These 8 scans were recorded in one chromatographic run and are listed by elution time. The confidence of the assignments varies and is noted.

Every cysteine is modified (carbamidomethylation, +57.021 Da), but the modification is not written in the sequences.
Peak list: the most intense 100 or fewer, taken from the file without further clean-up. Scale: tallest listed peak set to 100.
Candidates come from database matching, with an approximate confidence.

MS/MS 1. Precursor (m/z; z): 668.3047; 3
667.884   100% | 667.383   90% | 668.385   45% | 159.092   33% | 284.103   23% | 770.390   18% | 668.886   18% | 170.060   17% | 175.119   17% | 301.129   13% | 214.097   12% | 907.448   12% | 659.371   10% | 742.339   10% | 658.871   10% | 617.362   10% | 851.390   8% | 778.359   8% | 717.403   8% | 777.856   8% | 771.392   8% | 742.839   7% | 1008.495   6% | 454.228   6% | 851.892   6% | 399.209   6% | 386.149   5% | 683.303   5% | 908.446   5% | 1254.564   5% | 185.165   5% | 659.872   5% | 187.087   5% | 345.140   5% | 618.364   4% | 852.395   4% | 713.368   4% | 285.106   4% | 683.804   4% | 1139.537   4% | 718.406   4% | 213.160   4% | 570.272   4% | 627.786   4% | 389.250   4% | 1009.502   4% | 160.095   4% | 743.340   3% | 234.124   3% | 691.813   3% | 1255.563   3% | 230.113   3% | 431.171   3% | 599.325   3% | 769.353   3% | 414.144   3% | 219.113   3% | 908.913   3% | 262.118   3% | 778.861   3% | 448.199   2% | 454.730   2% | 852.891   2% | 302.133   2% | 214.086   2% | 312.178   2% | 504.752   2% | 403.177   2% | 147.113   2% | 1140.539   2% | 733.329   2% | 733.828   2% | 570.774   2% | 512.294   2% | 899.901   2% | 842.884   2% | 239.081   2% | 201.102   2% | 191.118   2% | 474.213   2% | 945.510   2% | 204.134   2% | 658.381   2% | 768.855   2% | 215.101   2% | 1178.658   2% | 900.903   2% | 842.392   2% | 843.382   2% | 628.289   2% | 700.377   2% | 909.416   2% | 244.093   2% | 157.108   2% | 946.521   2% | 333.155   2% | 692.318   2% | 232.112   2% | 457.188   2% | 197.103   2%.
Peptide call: WNFATQDMTHGNSLSHR at M+1
Probability: 99%
Also possible: none
Backbone bonds with an ion: 15 of 16
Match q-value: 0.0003
Interpreted peaks:
- y1-H2O, 157.108
- Imm-W, 159.092
- Imm-W iso1, 160.095
- y1, 175.119
- internal FA-CO, 191.118
- internal FA, 219.113
- internal TQ, 230.113
- internal NF-CO, 234.124
- internal QD, 244.093
- internal NF, 262.118
- b2-NH3, 284.103
- b2-NH3 iso1, 285.106
- b2, 301.129
- b2 iso1, 302.133
- y2, 312.178
- internal NFA, 333.155
- internal TQD, 345.140
- y3, 399.209
- b3-NH3, 431.171
- b3, 448.199
- y8++, 454.228
- y8++ iso1, 454.730
- y9++, 504.752
- y4, 512.294
- y10++, 570.272
- y10++ iso1, 570.774
- y5, 599.325
- y11++, 627.786
- y11++ iso1, 628.289
- y12-NH3++, 683.303
- y12-NH3++ iso1, 683.804
- y12++, 691.813
- y12++ iso1, 692.318
- y6, 713.368
- y13-H2O++, 733.329
- y13-H2O++ iso1, 733.828
- y13++, 742.339
- y13++ iso1, 742.839
- y13++ iso2, 743.340
- y14-H2O++, 768.855
- y14-H2O++ iso1, 769.353
- y7, 770.390
- y7 iso1, 771.392
- y14++, 777.856
- y14++ iso1, 778.359
- y14++ iso2, 778.861
- y15-H2O++, 842.392
- y15-NH3++, 842.884
- y15-NH3++ iso1, 843.382
- y15++, 851.390
- y15++ iso1, 851.892
- y15++ iso2, 852.395
- y15++ iso3, 852.891
- y16-NH3++, 899.901
- y8, 907.448
- y8 iso1, 908.446
- y9, 1008.495
- y9 iso1, 1009.502
- y10, 1139.537
- y10 iso1, 1140.539
- y11, 1254.564
- y11 iso1, 1255.563

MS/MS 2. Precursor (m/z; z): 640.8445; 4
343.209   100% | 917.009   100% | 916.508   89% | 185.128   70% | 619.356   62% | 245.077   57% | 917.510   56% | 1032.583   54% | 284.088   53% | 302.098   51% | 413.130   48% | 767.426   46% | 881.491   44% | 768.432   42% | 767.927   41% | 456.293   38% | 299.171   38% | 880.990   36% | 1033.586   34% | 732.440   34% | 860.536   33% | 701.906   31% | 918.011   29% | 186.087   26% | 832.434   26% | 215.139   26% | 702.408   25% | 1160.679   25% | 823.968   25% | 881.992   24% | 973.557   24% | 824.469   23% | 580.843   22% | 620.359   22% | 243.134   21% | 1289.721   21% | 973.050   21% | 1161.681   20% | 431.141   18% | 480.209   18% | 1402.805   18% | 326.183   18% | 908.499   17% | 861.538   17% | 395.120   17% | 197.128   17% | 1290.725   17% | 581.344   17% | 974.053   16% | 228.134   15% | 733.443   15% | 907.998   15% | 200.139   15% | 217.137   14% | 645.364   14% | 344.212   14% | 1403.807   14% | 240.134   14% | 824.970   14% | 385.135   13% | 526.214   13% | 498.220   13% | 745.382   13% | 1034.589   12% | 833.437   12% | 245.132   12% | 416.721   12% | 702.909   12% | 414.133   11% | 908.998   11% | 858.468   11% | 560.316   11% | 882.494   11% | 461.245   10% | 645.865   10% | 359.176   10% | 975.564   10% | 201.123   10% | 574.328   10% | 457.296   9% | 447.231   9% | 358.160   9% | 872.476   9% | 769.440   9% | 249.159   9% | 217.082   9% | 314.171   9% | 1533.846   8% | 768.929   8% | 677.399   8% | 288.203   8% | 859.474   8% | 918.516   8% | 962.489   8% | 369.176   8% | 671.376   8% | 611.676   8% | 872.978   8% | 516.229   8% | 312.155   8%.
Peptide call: AIEGDEIANLMLEKGDKLYIPAR at M+1
Probability: 99%
Also possible: none
Backbone bonds with an ion: 17 of 22
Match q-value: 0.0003
Interpreted peaks:
- b2, 185.128
- internal AN, 186.087
- internal NL-CO, 200.139
- internal IE-CO, 215.139
- internal DE-CO, 217.082
- internal LM-CO, 217.137
- internal NL, 228.134
- internal IE, 243.134
- internal DE, 245.077
- internal LM, 245.132
- internal EGD-H2O, 284.088
- internal IAN, 299.171
- internal EGD, 302.098
- b3, 314.171
- y3-NH3, 326.183
- y3, 343.209
- y3 iso1, 344.212
- internal DEI, 358.160
- internal NLM, 359.176
- internal EGDE, 431.141
- y4, 456.293
- y4 iso1, 457.296
- y10++, 580.843
- y10++ iso1, 581.344
- y5, 619.356
- y5 iso1, 620.359
- y11++, 645.364
- y11++ iso1, 645.865
- y12++, 701.906
- y12++ iso1, 702.408
- y12++ iso2, 702.909
- y6, 732.440
- y6 iso1, 733.443
- y13++, 767.426
- y13++ iso1, 767.927
- y13++ iso2, 768.432
- y13++ iso3, 768.929
- y14++, 823.968
- y14++ iso1, 824.469
- y14++ iso2, 824.970
- y7, 860.536
- y7 iso1, 861.538
- y15-NH3++, 872.476
- y15-NH3++ iso1, 872.978
- y15++, 880.990
- y15++ iso1, 881.491
- y15++ iso2, 881.992
- y15++ iso3, 882.494
- y16-NH3++, 907.998
- y16-NH3++ iso1, 908.499
- y16-NH3++ iso2, 908.998
- y16++, 916.508
- y16++ iso1, 917.009
- y16++ iso2, 917.510
- y16++ iso3, 918.011
- b18-NH3++, 962.489
- y17++, 973.050
- y17++ iso1, 973.557
- y17++ iso2, 974.053
- y8, 975.564
- y9, 1032.583
- y9 iso1, 1033.586
- y9 iso2, 1034.589
- y10, 1160.679
- y10 iso1, 1161.681
- y11, 1289.721
- y11 iso1, 1290.725
- y12, 1402.805
- y12 iso1, 1403.807
- y13, 1533.846

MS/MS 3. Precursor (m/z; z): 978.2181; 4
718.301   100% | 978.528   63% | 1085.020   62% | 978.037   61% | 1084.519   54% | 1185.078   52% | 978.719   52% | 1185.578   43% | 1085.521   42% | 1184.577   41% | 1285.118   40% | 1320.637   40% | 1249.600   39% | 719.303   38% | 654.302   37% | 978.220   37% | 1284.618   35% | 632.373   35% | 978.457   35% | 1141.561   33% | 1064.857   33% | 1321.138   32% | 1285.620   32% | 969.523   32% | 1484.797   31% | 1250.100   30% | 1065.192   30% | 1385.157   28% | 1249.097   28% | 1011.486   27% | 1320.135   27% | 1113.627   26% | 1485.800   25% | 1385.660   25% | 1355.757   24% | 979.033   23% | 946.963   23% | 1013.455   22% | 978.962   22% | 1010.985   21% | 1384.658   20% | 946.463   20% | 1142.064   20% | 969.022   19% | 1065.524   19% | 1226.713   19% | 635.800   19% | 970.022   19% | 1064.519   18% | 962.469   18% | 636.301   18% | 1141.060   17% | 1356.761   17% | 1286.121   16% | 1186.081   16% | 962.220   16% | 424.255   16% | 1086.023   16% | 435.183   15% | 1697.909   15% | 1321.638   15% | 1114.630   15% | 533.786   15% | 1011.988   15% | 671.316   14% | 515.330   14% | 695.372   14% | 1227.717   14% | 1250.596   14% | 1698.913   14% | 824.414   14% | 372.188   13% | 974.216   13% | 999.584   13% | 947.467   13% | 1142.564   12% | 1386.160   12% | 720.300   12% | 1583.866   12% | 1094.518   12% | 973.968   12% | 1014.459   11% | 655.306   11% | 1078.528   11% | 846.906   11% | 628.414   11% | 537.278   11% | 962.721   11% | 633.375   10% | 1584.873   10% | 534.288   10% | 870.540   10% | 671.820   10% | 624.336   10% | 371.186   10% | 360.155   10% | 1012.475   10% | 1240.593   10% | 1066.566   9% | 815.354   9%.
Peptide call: M(+15.99)MRPGEPPTKEAAESLFESLFFSEDRYDLSTVGR at M+1
Probability: 50%
Also possible: MM(+15.99)RPGEPPTKEAAESLFESLFFSEDRYDLSTVGR at M+1 (confidence 45%)
Same sequence; the site is what is uncertain.
Interpreted peaks for the first candidate:
- b3-CH4SO, 371.186
- internal PPTK, 424.255
- b3, 435.183
- y9++, 533.786
- y9++ iso1, 534.288
- internal PPTKEA, 624.336
- y6, 632.373
- y6 iso1, 633.375
- b11++, 635.800
- b11++ iso1, 636.301
- b6-CH4SO, 654.302
- b6-CH4SO iso1, 655.306
- b12++, 671.316
- b12++ iso1, 671.820
- b6, 718.301
- b6 iso1, 719.303
- b7, 815.354
- y16++, 946.463
- y16++ iso1, 946.963
- y16++ iso2, 947.467
- y17++, 1010.985
- y17++ iso1, 1011.486
- y17++ iso2, 1011.988
- b9, 1013.455
- b9 iso1, 1014.459
- y28+++, 1064.519
- y28+++ iso1, 1064.857
- y28+++ iso2, 1065.192
- y28+++ iso3, 1065.524
- y9, 1066.566
- y18++, 1084.519
- y18++ iso1, 1085.020
- y18++ iso2, 1085.521
- y18++ iso3, 1086.023
- y19++, 1141.060
- y19++ iso1, 1141.561
- y19++ iso2, 1142.064
- y19++ iso3, 1142.564
- y20++, 1184.577
- y20++ iso1, 1185.078
- y20++ iso2, 1185.578
- y20++ iso3, 1186.081
- y21++, 1249.097
- y21++ iso1, 1249.600
- y21++ iso2, 1250.100
- y21++ iso3, 1250.596
- y22++, 1284.618
- y22++ iso1, 1285.118
- y22++ iso2, 1285.620
- y22++ iso3, 1286.121
- y23++, 1320.135
- y23++ iso1, 1320.637
- y23++ iso2, 1321.138
- y23++ iso3, 1321.638
- y24++, 1384.658
- y24++ iso1, 1385.157
- y24++ iso2, 1385.660
- y24++ iso3, 1386.160

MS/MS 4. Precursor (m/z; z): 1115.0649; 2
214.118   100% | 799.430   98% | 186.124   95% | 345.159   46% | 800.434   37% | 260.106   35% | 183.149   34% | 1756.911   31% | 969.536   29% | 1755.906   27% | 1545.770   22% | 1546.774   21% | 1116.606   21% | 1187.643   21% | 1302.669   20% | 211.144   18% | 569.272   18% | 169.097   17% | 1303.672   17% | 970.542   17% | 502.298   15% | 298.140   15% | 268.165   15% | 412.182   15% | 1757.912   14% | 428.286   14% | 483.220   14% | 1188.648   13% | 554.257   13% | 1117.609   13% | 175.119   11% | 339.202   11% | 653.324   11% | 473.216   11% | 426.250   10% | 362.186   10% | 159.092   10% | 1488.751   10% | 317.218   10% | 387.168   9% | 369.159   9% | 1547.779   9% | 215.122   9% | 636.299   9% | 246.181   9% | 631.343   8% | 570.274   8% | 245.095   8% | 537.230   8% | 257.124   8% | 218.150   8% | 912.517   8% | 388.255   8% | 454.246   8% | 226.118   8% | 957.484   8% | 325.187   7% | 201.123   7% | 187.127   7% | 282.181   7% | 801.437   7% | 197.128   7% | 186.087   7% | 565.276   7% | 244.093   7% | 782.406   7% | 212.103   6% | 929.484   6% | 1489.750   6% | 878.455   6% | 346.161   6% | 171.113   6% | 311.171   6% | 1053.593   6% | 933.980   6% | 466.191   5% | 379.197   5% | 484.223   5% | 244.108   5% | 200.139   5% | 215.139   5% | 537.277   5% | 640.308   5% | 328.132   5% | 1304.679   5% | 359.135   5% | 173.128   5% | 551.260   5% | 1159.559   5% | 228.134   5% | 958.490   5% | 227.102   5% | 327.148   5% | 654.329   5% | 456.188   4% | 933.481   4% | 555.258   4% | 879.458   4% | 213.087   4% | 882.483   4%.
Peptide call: NVMQPIGWDAFGLPAENAAVK at M+1
Probability: 99%
Also possible: none
Backbone bonds with an ion: 15 of 20
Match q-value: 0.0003
Interpreted peaks:
- Imm-W, 159.092
- internal PA, 169.097
- internal IG, 171.113
- internal PI-CO, 183.149
- internal NA, 186.087
- a2, 186.124
- a2 iso1, 187.127
- internal PI, 211.144
- b2, 214.118
- b2 iso1, 215.122
- internal QP, 226.118
- internal EN, 244.093
- internal GW, 244.108
- y2, 246.181
- internal NAA, 257.124
- internal MQ, 260.106
- internal PIG, 268.165
- internal LPA, 282.181
- internal PAE, 298.140
- y3, 317.218
- b3-H2O, 327.148
- b3-NH3, 328.132
- internal QPI, 339.202
- b3, 345.159
- b3 iso1, 346.161
- internal GWD, 359.135
- y4, 388.255
- internal PAEN, 412.182
- internal PIGW, 454.246
- b4-NH3, 456.188
- b4, 473.216
- internal PAENA, 483.220
- internal PAENA iso1, 484.223
- y5, 502.298
- internal PAENAA, 554.257
- internal PAENAA iso1, 555.258
- internal PIGWD, 569.272
- internal PIGWD iso1, 570.274
- y6, 631.343
- internal PIGWDA, 640.308
- y8-NH3, 782.406
- y8, 799.430
- y8 iso1, 800.434
- y8 iso2, 801.437
- y17++, 878.455
- y9, 912.517
- y18-H2O++, 933.481
- y18-H2O++ iso1, 933.980
- y10, 969.536
- y10 iso1, 970.542
- y12, 1187.643
- y12 iso1, 1188.648
- y13, 1302.669
- y13 iso1, 1303.672
- y13 iso2, 1304.679
- y14, 1488.751
- y14 iso1, 1489.750
- y15, 1545.770
- y15 iso1, 1546.774
- y15 iso2, 1547.779
- y17, 1755.906
- y17 iso1, 1756.911
- y17 iso2, 1757.912

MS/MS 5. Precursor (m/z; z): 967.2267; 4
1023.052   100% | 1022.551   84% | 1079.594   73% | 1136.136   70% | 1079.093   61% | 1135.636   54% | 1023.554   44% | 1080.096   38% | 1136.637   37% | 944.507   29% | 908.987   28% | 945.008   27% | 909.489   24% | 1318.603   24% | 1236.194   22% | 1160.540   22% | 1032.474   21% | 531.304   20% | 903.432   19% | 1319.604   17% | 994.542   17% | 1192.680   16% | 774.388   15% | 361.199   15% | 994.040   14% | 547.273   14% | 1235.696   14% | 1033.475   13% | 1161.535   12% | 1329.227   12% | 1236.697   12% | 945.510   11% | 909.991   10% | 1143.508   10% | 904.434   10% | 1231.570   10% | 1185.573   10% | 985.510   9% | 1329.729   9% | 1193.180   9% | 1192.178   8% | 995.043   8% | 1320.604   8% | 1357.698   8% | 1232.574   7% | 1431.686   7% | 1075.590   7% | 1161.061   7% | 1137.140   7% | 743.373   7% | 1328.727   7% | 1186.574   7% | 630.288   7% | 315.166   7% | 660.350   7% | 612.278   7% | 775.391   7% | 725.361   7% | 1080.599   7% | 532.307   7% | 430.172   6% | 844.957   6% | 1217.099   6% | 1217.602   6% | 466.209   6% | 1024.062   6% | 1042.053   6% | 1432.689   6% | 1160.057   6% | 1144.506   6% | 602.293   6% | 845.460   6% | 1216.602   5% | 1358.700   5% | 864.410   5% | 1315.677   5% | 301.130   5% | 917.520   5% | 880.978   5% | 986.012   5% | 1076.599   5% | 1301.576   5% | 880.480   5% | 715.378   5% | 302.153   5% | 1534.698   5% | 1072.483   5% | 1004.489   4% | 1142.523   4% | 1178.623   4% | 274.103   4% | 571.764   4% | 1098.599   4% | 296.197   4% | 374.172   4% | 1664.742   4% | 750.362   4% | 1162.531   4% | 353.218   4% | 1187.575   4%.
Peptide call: MAVGNDFHSLLSFDEKLSQQALISAQEENEGLWR at M+3
Probability: 99%
Also possible: none
Backbone bonds with an ion: 15 of 33
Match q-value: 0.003
Interpreted peaks:
- b3, 302.153
- y2, 361.199
- y4, 531.304
- y4 iso1, 532.307
- y9-H2O++, 571.764
- y5, 660.350
- y6, 774.388
- y6 iso1, 775.391
- y7, 903.432
- y7 iso1, 904.434
- y8, 1032.474
- y8 iso1, 1033.475
- b10, 1072.483
- y9-H2O, 1142.523
- y9-NH3, 1143.508
- y9-NH3 iso1, 1144.506
- b21++, 1160.057
- y9, 1160.540
- y9 iso1, 1161.535
- y9 iso2, 1162.531
- b11, 1185.573
- b11 iso1, 1186.574
- b11 iso2, 1187.575
- b22++, 1216.602
- b22++ iso1, 1217.099
- b22++ iso2, 1217.602
- y10, 1231.570
- y10 iso1, 1232.574
- y11-NH3, 1301.576
- y11, 1318.603
- y11 iso1, 1319.604
- y11 iso2, 1320.604
- y12, 1431.686
- y12 iso1, 1432.689
- b14, 1534.698

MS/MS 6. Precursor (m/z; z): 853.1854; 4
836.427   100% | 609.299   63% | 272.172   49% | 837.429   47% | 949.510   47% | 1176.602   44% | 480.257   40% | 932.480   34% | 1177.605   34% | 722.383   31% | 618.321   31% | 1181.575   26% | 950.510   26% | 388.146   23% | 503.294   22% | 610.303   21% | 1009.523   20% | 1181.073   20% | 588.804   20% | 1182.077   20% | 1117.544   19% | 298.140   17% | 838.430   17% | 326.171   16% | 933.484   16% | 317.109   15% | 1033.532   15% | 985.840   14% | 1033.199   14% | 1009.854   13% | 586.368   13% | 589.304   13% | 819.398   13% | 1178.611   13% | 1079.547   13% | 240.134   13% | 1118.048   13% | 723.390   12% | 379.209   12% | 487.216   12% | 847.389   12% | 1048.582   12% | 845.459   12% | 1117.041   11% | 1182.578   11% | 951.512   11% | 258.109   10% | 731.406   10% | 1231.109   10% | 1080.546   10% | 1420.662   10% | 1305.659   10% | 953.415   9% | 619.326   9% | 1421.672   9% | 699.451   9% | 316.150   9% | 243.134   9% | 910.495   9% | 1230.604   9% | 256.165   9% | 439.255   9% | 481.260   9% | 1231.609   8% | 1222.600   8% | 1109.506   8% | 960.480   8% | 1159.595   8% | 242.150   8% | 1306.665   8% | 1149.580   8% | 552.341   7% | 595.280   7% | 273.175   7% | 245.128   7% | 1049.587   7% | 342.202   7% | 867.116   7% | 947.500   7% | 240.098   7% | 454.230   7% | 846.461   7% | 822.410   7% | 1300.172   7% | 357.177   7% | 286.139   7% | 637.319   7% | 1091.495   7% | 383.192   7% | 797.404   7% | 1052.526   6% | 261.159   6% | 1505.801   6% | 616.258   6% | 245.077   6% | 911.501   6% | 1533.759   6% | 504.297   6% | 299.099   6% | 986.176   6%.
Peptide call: NSDAVEKTYTIM(+15.99)GLVQHSLEQVINIETGFR at M+1
Probability: 98%
Also possible: none
Backbone bonds with an ion: 16 of 29
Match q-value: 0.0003
Interpreted peaks:
- internal EQ-H2O, 240.098
- internal LE, 243.134
- internal EQ, 258.109
- internal DAV, 286.139
- b3-H2O, 299.099
- b3, 317.109
- internal EQV, 357.177
- y3, 379.209
- b4, 388.146
- y4, 480.257
- y4 iso1, 481.260
- b5, 487.216
- y5, 609.299
- y5 iso1, 610.303
- b6, 616.258
- y6, 722.383
- y6 iso1, 723.390
- y7-NH3, 819.398
- y7, 836.427
- y7 iso1, 837.429
- y7 iso2, 838.430
- y8-NH3, 932.480
- y8-NH3 iso1, 933.484
- y8, 949.510
- y8 iso1, 950.510
- y8 iso2, 951.512
- y9, 1048.582
- y9 iso1, 1049.587
- b19++, 1052.526
- b10-H2O, 1091.495
- b10, 1109.506
- b20++, 1117.041
- b20++ iso1, 1117.544
- b20++ iso2, 1118.048
- b21++, 1181.073
- b21++ iso1, 1181.575
- b21++ iso2, 1182.077
- b21++ iso3, 1182.578
- b11, 1222.600
- b22++, 1230.604
- b22++ iso1, 1231.109
- b22++ iso2, 1231.609
- y13, 1505.801

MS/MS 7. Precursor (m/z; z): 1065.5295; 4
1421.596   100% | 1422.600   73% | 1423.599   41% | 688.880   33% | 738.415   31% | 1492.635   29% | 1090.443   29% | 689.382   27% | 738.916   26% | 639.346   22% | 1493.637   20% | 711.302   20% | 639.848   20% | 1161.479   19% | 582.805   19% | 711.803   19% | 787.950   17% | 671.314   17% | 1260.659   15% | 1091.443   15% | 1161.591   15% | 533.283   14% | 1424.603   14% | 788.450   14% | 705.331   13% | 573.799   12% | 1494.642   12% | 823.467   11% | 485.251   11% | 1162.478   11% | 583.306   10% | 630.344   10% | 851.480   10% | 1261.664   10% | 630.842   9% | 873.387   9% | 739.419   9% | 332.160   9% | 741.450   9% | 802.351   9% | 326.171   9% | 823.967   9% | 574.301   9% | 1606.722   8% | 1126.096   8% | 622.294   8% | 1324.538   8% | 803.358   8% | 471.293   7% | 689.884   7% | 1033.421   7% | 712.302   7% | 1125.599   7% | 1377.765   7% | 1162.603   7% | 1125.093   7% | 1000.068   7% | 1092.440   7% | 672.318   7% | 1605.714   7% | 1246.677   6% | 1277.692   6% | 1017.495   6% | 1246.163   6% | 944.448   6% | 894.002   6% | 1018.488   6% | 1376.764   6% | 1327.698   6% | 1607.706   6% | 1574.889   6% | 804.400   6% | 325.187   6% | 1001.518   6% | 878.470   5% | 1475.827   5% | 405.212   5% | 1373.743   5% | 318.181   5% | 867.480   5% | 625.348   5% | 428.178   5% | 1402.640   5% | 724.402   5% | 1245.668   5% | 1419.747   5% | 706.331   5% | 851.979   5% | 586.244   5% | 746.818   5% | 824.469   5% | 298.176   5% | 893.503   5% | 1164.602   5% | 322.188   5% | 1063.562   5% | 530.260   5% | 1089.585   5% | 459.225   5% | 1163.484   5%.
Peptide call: KLEEHGALANTIVVVASASESAALQYLAPYAGCAMGEYFR at M+1
Probability: 90%
Also possible: KLEEHGALANTIVVVASASESAALQ(+0.98)YLAPYAGCAMGEYFR (confidence 5%)
The 1 Da shift has two readings: isotope or deamidation.
Backbone bonds with an ion: 23 of 39
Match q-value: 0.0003
Interpreted peaks for the first candidate:
- y2, 322.188
- internal APY, 332.160
- internal LQY, 405.212
- y3, 485.251
- b11-H2O++, 573.799
- b11-H2O++ iso1, 574.301
- b11++, 582.805
- b11++ iso1, 583.306
- b12-H2O++, 630.344
- b12-H2O++ iso1, 630.842
- b12++, 639.346
- b12++ iso1, 639.848
- y5, 671.314
- y5 iso1, 672.318
- b13++, 688.880
- b13++ iso1, 689.382
- b13++ iso2, 689.884
- y12++, 711.302
- y12++ iso1, 711.803
- y12++ iso2, 712.302
- b14++, 738.415
- b14++ iso1, 738.916
- b14++ iso2, 739.419
- y13++, 746.818
- b15++, 787.950
- b15++ iso1, 788.450
- y6, 802.351
- y6 iso1, 803.358
- b16++, 823.467
- b16++ iso1, 823.967
- b16++ iso2, 824.469
- y7, 873.387
- b8, 878.470
- b18-H2O++, 893.503
- b18-H2O++ iso1, 894.002
- y8, 1033.421
- b10, 1063.562
- b22++, 1089.585
- y9, 1090.443
- y9 iso1, 1091.443
- y9 iso2, 1092.440
- b23++, 1125.093
- b23++ iso1, 1125.599
- b23++ iso2, 1126.096
- y10, 1161.479
- y10 iso1, 1162.478
- y10 iso2, 1163.484
- b11, 1164.602
- b25++, 1245.668
- b25++ iso1, 1246.163
- b12-NH3, 1260.659
- b12-NH3 iso1, 1261.664
- b12, 1277.692
- y11, 1324.538
- b13, 1376.764
- b13 iso1, 1377.765
- y12, 1421.596
- y12 iso1, 1422.600
- y12 iso2, 1423.599
- y12 iso3, 1424.603
- b14, 1475.827
- y13, 1492.635
- y13 iso1, 1493.637
- y13 iso2, 1494.642
- b15, 1574.889
- y14, 1605.714
- y14 iso1, 1606.722

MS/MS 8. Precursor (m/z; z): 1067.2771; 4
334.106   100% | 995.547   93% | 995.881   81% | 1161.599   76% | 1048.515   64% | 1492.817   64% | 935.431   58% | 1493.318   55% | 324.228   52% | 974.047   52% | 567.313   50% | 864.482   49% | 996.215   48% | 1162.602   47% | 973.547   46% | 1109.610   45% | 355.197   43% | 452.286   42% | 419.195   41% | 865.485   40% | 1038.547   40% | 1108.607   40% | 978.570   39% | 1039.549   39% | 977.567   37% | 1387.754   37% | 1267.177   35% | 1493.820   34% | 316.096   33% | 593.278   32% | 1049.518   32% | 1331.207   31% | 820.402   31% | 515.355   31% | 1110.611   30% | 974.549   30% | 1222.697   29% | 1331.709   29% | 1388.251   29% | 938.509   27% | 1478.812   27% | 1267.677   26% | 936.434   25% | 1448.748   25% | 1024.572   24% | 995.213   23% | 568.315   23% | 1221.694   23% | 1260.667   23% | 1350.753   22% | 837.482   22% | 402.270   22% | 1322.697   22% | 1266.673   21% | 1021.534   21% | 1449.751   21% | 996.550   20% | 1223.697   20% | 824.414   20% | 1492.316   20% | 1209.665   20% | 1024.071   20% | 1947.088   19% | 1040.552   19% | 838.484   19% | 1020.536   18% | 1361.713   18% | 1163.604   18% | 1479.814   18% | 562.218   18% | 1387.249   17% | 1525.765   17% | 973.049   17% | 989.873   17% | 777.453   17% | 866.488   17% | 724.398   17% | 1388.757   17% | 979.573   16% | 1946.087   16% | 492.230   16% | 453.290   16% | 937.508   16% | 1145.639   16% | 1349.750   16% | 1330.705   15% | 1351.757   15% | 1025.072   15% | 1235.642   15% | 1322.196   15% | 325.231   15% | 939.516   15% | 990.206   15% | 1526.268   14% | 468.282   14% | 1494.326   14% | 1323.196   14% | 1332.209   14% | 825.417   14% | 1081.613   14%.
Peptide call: MSDIDAQSLAAIIESASDGKTHFVDTLSTVILDNITDETK at M+1
Probability: 65%
Also possible: MSDIDAQ(+0.98)SLAAIIESASDGKTHFVDTLSTVILDNITDETK (confidence 20%)
The 1 Da shift has two readings: isotope or deamidation.
Interpreted peaks for the first candidate:
- b3-H2O, 316.096
- b3, 334.106
- y4, 492.230
- b5, 562.218
- y5, 593.278
- y7, 820.402
- y8, 935.431
- y8 iso1, 936.434
- y9, 1048.515
- y9 iso1, 1049.518
- y10, 1161.599
- y10 iso1, 1162.602
- y10 iso2, 1163.604
- y11, 1260.667
- y12, 1361.713
- y13, 1448.748
- y13 iso1, 1449.751

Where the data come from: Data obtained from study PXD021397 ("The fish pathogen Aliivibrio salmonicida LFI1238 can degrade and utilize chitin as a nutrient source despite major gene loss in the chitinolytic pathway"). The sample material stems from Aliivibrio salmonicida LFI1238. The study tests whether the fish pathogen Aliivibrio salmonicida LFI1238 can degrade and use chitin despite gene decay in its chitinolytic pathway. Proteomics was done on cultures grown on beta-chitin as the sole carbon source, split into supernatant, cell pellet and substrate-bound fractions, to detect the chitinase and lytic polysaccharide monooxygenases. Experimental condition: strain: LFI1238; medium: minimal medium with 1% beta-chitin as sole carbon source; time: mid-exponential phase. For digestion, trypsin was used. These are HCD spectra acquired on Q Exactive.